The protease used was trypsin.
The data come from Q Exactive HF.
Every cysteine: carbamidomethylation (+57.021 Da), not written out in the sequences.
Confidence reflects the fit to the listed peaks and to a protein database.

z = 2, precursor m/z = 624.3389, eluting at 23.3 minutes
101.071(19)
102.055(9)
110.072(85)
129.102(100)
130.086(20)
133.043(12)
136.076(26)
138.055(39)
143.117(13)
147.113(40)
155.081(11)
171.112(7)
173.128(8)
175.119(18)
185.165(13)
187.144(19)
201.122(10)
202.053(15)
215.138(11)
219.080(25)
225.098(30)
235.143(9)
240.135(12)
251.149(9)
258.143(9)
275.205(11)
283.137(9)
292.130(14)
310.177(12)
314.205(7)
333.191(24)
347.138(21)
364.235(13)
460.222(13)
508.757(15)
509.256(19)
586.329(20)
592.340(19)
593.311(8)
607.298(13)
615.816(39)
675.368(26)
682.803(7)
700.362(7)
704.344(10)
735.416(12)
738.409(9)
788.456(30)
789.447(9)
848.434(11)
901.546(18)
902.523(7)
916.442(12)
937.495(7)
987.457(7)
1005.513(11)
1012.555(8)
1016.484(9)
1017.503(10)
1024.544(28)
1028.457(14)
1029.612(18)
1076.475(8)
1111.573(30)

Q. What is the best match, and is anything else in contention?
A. AM[Oxidation]QLIAEAEKK
Estimated probability: 99%

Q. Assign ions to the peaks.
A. 147.11 y(1), 275.21 y(2), 675.37 y(6), 788.46 y(7), 901.55 y(8), 219.08 b(2), 347.14 b(3), 460.22 b(4), 129.10 y(1)-H2O, 130.09 y(1)-NH3, 155.08 b(2)-CH4SO, 592.34 prec-CH4SO^2, 101.07 imm(Q), 102.06 imm(E)

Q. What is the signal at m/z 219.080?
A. The m/z 219.080 peak is b(2), meaning the first 2 residues (AM), charge 1+.

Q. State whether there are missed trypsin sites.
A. 1, C-terminal to K10.

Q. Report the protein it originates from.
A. Soluble NSF attachment protein (A0A7M7QDW3), residues 8 to 18.

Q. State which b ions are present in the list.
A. b2, b3 and b4.